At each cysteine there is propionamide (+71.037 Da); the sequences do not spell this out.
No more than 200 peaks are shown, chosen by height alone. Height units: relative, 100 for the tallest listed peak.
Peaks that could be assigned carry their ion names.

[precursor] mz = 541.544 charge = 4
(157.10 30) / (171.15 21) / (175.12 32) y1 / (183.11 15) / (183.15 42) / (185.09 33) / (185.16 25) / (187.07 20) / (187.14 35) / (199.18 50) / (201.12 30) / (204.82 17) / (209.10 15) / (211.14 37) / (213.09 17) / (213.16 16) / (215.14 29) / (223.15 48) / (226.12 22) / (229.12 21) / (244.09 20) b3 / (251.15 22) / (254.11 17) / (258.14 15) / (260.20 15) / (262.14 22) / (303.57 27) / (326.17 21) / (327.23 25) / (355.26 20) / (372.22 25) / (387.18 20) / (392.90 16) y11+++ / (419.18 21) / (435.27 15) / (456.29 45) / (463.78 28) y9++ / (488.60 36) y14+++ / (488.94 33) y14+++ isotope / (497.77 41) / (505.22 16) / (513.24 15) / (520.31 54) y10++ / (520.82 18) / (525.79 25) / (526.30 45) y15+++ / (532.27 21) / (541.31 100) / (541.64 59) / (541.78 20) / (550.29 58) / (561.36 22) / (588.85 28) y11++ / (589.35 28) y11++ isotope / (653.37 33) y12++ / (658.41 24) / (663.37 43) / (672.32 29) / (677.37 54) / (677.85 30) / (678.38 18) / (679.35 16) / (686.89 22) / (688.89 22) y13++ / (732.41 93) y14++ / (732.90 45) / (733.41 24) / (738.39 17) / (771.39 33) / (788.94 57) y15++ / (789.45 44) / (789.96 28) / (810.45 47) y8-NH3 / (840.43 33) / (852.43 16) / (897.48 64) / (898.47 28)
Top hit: GGEETLLSAEHIVIATGGRPR
ID confidence: 0.90
Molecular formula: C92H155N29O31; Monoisotopic mass: 2162.1444 Da; Matched intensity: 24%; Cleavages seen: 9 of 20; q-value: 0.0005; From protein: Thioredoxin reductase 2, mitochondrial (TXNRD2, Q9N2I8); Protein's organism: Bos taurus; Order not fixed by the main ion series: G1-E3, E4-L6, V13-P20

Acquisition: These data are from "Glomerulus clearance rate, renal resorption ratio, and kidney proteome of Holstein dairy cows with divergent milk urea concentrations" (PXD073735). Biological source: Bos taurus. Sample details: strain: German Holstein; material: kidney cortex and medulla; medium: total mixed ration, 15% crude protein. Digestion enzyme: trypsin. The measurements were made on Q Exactive HF.